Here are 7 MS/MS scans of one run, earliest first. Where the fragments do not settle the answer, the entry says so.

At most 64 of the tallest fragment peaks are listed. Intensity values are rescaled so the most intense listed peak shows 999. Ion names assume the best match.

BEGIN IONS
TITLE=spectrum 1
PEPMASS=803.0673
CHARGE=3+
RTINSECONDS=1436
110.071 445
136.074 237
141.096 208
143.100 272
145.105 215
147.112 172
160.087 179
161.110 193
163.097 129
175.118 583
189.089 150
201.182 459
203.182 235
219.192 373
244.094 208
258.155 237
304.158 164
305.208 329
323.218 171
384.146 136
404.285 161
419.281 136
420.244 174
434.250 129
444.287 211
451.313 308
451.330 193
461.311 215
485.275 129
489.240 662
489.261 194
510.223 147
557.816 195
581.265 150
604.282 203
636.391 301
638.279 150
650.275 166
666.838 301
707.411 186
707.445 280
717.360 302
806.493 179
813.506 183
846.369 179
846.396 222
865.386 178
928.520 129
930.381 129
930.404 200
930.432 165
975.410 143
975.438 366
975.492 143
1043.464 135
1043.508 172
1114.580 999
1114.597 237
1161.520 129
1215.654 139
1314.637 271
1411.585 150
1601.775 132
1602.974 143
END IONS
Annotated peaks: y1 at 175.118, y2 at 304.158, b1 at 461.311, y4 at 489.240, y10++ at 581.265, y11-NH3++ at 638.279, b9++ at 666.838, y6 at 717.360, y7 at 846.396, b5 at 928.520, y8 at 975.438, b16-NH3++ at 1043.508, b7 at 1114.597, y10 at 1161.520, b9-H2O at 1314.637
Candidates:
  [+304.2054]-RPPWSADMSVEELDANER via the M+1 peak: 0.99

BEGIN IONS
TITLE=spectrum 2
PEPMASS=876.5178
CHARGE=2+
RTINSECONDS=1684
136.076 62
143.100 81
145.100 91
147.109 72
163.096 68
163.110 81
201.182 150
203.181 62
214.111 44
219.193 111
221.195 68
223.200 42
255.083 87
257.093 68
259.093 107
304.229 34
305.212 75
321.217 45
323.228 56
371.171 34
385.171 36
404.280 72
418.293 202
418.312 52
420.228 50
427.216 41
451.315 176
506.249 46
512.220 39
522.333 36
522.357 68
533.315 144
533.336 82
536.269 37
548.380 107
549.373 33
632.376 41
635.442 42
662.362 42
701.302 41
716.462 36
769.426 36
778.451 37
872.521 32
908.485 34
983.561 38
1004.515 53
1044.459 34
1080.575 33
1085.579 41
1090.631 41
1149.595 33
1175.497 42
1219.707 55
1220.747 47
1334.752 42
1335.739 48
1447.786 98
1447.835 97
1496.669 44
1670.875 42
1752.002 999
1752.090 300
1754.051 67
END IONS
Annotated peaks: intact tag at 305.212, b1 at 418.293, y1 at 451.315, y2 at 522.357, b2 at 533.315, y3 at 635.442, b3 at 662.362, b6 at 1004.515, y8 at 1219.707, y9 at 1334.752
Candidates:
  [+304.2054]-IN[+0.9840]EVDQLLAK[+304.2054]: 0.99

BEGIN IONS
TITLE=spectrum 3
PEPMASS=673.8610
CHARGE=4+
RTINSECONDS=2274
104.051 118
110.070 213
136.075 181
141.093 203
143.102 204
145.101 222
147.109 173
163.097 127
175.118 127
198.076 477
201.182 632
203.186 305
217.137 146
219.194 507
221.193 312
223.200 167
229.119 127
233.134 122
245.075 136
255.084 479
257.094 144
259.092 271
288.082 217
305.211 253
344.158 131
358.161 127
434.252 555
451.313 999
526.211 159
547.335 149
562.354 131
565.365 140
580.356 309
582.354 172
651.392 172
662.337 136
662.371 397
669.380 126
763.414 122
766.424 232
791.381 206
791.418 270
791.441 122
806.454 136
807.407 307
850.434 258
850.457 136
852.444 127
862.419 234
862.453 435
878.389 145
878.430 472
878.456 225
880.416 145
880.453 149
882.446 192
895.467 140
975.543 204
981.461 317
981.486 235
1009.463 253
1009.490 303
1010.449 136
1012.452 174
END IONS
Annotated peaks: imm M at 104.051, imm H at 110.070, int(N[+0.9840]GD) at 288.082, intact tag at 305.211, int(IDE) at 358.161, b1 at 434.252, y1 at 451.313, b2 at 547.335, y2 at 582.354, y3-H2O at 651.392, b3 at 662.371, y3 at 669.380, a4 at 763.414, b4 at 791.418, y4 at 806.454, y13-H2O++ at 850.457, b5 at 862.453, b6 at 975.543
Candidates:
  [+304.2054]-EIDEALIN[+0.9840]GDIDIAVHSMK[+304.2054]: 0.85

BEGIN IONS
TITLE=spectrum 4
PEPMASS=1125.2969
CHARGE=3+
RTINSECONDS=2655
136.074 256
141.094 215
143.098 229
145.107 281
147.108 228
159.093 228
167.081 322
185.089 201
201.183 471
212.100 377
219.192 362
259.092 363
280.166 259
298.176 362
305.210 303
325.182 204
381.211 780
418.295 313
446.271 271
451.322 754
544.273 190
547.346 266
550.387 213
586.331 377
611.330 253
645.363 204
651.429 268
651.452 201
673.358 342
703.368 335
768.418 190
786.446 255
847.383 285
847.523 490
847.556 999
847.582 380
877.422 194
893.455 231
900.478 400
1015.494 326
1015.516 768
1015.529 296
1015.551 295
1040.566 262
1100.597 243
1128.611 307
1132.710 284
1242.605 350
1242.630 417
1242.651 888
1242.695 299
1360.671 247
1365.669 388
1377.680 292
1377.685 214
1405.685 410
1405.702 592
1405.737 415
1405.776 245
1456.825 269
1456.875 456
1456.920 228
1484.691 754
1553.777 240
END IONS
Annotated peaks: imm Y at 136.074, int(PSI-H2O) at 280.166, int(PSI) at 298.176, y1 at 451.322, y2 at 550.387, b3 at 586.331, a4 at 645.363, y3 at 651.429, b4 at 673.358, b10++ at 703.368, b5-H2O at 768.418, b5 at 786.446, y5 at 847.556, b14-H2O++ at 893.455, b6 at 900.478, b7 at 1015.516, b8 at 1128.611, y8 at 1132.710, b9 at 1242.630, b10 at 1405.702, y11 at 1456.875
Candidates:
  [+304.2054]-GSHSINDLNYPSITLPNLGLDPVTVK[+304.2054] via the M+1 peak: 0.99
From protein: Subtilisin-like protease (Ahy_B04g073476, A0A444ZQH8)

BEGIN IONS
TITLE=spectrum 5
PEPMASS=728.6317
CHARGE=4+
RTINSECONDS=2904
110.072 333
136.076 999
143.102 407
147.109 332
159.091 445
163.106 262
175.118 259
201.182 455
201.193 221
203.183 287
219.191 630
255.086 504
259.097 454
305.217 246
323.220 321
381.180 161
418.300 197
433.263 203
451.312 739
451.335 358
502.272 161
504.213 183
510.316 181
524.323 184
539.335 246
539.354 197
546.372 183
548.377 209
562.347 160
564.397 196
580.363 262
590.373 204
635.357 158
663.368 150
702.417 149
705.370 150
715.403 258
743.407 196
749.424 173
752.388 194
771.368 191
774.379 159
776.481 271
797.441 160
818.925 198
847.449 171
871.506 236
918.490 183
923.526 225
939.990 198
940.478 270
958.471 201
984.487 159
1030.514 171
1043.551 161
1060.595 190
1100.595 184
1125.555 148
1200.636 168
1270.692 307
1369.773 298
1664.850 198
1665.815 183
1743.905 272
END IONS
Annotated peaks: imm H at 110.072, imm Y at 136.076, imm W at 159.091, b1 at 418.300, y1 at 451.312, int(PENY) at 504.213, y2-H2O at 562.347, y2 at 580.363, b3 at 590.373, y8++ at 705.370, y15+++ at 774.379, b5 at 923.526, b6 at 1060.595, b11 at 1664.850
Candidates:
  [+304.2054]-LTAWFHTPENYFVQEYEK[+304.2054] via the M+1 peak: 0.55

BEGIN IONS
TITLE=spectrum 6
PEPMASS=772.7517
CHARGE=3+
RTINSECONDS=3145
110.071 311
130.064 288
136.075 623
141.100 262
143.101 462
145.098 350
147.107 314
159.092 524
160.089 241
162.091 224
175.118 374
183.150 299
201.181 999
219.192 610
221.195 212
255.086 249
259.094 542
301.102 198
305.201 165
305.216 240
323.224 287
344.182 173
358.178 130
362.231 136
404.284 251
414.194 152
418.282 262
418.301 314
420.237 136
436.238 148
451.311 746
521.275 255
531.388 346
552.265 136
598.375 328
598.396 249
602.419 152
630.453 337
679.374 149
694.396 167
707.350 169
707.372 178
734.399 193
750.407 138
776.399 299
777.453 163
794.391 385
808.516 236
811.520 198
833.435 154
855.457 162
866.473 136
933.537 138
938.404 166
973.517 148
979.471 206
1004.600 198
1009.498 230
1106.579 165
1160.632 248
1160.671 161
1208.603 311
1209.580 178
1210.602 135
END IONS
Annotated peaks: imm W at 159.092, y1 at 451.311, y2 at 598.396, a3 at 679.374, b3 at 707.372, b4-H2O at 776.399, b4 at 794.391, y4 at 808.516, b7 at 1208.603
Candidates:
  [+304.2054]-SEWSWLDVSNPIFK[+304.2054]: 0.55

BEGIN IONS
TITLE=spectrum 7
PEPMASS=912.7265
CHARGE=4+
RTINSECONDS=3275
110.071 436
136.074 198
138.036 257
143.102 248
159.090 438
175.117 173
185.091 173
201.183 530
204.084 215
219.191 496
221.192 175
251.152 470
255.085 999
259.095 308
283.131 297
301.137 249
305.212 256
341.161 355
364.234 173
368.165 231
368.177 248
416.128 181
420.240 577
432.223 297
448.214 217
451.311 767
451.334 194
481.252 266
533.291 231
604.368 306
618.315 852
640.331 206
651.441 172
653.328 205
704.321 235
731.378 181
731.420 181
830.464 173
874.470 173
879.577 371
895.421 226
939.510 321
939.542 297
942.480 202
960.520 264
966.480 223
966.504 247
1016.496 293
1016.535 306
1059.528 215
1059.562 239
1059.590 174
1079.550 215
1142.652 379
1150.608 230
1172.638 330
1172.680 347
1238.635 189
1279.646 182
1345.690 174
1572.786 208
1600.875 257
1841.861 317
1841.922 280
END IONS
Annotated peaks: imm H at 110.071, imm W at 159.090, intact tag at 305.212, int(PGW) at 341.161, b1 at 420.240, y1 at 451.311, y3 at 651.441, b7-H2O at 942.480, y16-H2O++ at 1059.528, b8 at 1059.562, y8 at 1142.652, b9 at 1172.638, y19++ at 1238.635, y11 at 1572.786
Candidates:
  [+304.2054]-DPN[+0.9840]GISAVIPGWFSEISPM[+15.9949]WPGEAHSLK[+304.2054]: 0.35

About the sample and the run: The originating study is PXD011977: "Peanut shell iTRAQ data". The specimen is from Arachis hypogaea. Recorded for this sample: run type: fraction series; material: shell; extract: high-pH reversed-phase peptide fraction; itraq channels: mixed treatment conditions. Enzyme used for proteolysis: trypsin. Measured on TripleTOF 5600.